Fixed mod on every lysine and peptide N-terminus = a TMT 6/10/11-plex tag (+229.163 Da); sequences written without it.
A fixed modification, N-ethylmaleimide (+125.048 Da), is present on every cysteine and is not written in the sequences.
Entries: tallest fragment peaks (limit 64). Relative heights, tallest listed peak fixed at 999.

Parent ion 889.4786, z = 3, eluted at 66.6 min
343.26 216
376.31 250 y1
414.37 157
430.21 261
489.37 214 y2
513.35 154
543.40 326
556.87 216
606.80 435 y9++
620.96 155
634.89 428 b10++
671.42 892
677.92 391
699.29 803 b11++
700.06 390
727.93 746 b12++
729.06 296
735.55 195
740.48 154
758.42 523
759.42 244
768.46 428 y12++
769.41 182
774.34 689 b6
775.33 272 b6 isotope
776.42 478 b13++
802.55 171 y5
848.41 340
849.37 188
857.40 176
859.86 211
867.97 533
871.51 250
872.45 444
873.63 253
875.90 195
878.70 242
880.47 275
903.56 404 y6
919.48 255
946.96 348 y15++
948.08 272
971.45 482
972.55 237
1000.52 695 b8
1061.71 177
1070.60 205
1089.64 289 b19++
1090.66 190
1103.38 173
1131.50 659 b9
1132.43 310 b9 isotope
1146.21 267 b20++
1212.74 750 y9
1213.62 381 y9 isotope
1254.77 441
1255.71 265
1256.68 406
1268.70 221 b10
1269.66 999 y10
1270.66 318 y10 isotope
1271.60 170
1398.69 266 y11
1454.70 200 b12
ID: GSTSPDLLMHQ[Deamidated]GPPDTAEIIK (probable, 95%)
PTMs: deamidation on Q11
Bonds covered: 11 of 20
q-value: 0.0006
Residues the ladder does not order: G1-D6, P14-D15, A17-I19

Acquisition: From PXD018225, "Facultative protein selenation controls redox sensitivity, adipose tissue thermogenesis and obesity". Derived from Mus musculus. The peptides come from proteins digested with trypsin. Instrument used: LTQ Orbitrap Velos. Fragmentation used: CID. The fragment scans are low resolution (about ±0.5 m/z).